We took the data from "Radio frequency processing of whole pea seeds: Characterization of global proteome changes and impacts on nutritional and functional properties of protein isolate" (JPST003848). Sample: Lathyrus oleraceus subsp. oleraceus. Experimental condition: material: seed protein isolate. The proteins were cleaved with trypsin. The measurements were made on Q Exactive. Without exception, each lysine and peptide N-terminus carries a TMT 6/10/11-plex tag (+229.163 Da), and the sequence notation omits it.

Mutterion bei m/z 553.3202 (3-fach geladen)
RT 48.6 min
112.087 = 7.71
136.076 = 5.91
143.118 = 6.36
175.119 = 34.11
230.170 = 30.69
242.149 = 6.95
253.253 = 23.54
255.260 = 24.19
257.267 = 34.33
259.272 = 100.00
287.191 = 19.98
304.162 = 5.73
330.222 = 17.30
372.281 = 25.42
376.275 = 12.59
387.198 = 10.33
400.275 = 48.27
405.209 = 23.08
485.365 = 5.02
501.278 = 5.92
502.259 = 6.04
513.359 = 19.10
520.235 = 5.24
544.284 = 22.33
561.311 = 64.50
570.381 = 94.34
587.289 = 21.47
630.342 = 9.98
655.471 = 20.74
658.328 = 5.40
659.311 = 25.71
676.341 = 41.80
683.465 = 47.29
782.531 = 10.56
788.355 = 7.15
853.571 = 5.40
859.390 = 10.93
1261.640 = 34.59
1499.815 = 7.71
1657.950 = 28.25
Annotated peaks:
112.087  imm. R-NH3
175.119  y1
230.170  cleaved tag
287.191  b1
304.162  y2
372.281  a2
387.198  y3-H2O
400.275  b2
405.209  y3
485.365  a3
513.359  b3
544.284  y4-NH3
561.311  y4
570.381  b4
655.471  a5
658.328  y5-H2O
659.311  y5-NH3
676.341  y5
683.465  b5
782.531  b6
788.355  y6-NH3
853.571  b7
859.390  y7-NH3
1657.950  parent
What it could be:
1. GIIGLVAEDRTER: 99%
Mods: only the fixed ones | Elemental formula: C68[13C]4H125N20[15N]O23 | Error: +1.6 ppm | Matched intensity: 66% | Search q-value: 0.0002 | Protein match: p54 protein (p54, O49927) | Taxon: Pisum sativum | Precursor neutral mass: 1656.939 Da